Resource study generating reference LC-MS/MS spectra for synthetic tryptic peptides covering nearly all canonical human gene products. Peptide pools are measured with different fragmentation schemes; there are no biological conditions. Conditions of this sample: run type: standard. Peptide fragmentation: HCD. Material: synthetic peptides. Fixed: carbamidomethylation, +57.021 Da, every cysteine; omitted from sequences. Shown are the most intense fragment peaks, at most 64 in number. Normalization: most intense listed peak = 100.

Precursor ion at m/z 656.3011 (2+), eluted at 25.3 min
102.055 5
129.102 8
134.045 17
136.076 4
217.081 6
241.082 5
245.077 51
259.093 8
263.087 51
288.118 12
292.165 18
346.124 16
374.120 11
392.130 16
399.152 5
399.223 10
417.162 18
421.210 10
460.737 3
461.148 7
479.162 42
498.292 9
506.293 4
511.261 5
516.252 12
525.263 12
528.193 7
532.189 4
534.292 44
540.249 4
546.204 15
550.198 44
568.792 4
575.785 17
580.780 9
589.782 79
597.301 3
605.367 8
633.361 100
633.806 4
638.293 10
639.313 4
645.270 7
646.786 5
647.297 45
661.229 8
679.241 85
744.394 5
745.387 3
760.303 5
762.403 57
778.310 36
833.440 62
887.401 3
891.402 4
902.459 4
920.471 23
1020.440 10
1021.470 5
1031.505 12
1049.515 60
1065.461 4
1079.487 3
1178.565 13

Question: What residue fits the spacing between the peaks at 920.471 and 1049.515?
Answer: Difference 129.044, in line with glutamate (E) (residue mass 129.043).

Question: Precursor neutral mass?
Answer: 1310.588 Da, where the mass equals 2 times (m/z − 1.00728).

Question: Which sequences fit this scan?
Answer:
- YKEIVEASEED, secure

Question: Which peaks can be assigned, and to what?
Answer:
- 102.055: immonium E
- 134.045: y1
- 136.076: immonium Y
- 217.081: int SE
- 241.082: int EE-H2O
- 245.077: y2-H2O
- 259.093: int EE
- 263.087: y2
- 288.118: int EAS
- 292.165: b2
- 346.124: int SEE
- 374.120: y3-H2O
- 392.130: y3
- 417.162: int EASE
- 421.210: b3
- 460.737: b8 2+
- 461.148: y4-H2O
- 479.162: y4
- 516.252: b9-H2O 2+
- 525.263: b9 2+
- 532.189: y5-H2O
- 534.292: b4
- 550.198: y5
- 580.780: b10-H2O 2+
- 589.782: b10 2+
- 605.367: a5
- 633.361: b5
- 647.297: precursor-H2O 2+
- 661.229: y6-H2O
- 679.241: y6
- 744.394: b6-H2O
- 760.303: y7-H2O
- 762.403: b6
- 778.310: y7
- 833.440: b7
- 891.402: y8
- 902.459: b8-H2O
- 920.471: b8
- 1020.440: y9
- 1031.505: b9-H2O
- 1049.515: b9
- 1178.565: b10

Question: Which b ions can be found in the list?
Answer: b2, b3, b4, b5, b6, b7, b8, b9 and b10.

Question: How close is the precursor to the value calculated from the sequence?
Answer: The theoretical m/z is 656.3012, which gives an error of -0.1 ppm.

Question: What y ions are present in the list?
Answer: y1, y2, y3, y4, y5, y6, y7, y8 and y9.

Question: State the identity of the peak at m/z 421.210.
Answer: That's b3 at m/z 421.210, in other words the first 3 residues (YKE), charge 1+.